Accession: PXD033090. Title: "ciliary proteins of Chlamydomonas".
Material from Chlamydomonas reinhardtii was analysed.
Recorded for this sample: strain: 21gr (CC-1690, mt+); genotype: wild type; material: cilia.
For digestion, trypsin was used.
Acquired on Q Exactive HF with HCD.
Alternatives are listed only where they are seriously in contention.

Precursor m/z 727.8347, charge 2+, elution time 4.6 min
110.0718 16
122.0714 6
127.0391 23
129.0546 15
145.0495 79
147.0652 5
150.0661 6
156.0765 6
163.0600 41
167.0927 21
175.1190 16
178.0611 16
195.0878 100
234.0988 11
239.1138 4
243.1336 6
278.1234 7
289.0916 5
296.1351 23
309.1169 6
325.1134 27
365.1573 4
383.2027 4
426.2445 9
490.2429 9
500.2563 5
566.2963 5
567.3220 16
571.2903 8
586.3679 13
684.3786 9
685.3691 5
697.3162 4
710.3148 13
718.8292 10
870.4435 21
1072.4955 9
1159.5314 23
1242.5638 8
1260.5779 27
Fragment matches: 175.12 is y1 +R, 500.26 is y4 +STH, 571.29 is y5 +A, 684.38 is y6 +I, 870.44 is y8 +GE, 1072.50 is y10 +SD, 1159.53 is y11 +S, 1260.58 is y12 +T, 195.09 is b2 +GH, 296.14 is b3 +T, 1242.56 is y12-H2O, 278.12 is b3-H2O, 365.16 is b4-H2O, 167.09 is a2, 718.83 is p-H2O 2+, 239.11 is internal HT, 243.13 is internal EI, 110.07 is imm(H)
Best candidate: GHTSSDGEIASTHR [0.99]
Mods: none
Elemental formula: C57H91N21O24
Calculated monoisotopic mass: 1453.6546 Da
Precursor error: +0.2 ppm
Explained intensity: 49%
Bond coverage: 8 of 13
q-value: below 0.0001
Protein match: Uncharacterized protein (CHLRE_01g029350v5, A0A2K3E6N2)
Organism: Chlamydomonas reinhardtii
Stretches of unproven order: G1-H2, S5-D6, G7-E8, S11-H13